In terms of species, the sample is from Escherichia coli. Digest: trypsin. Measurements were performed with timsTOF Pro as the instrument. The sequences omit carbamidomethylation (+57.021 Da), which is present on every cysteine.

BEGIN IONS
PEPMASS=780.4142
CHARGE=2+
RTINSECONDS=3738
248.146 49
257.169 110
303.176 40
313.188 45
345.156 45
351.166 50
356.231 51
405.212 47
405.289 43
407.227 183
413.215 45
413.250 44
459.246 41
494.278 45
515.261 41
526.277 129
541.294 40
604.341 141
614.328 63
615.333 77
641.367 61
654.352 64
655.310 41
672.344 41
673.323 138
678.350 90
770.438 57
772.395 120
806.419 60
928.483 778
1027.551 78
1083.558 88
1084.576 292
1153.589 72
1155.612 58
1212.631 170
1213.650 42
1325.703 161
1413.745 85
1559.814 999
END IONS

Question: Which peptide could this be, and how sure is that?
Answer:
1) FSLGAGVGVVEHPYK: 0.99

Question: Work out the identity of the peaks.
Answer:
313.188	internal GVGV
405.212	b4
407.227	y3
515.261	b6-18
526.277	y4-18
614.328	b7-18
654.352	y13-18^2
655.310	y5-18
673.323	y5
772.395	y6
928.483	y8
1027.551	y9
1084.576	y10
1153.589	b12
1155.612	y11
1212.631	y12
1325.703	y13
1559.814	prec

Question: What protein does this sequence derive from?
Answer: MltA-interacting protein (mipA, P0A908), residues 26 to 40.

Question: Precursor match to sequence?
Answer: By calculation the m/z is 780.4145, which means an error of -0.3 ppm.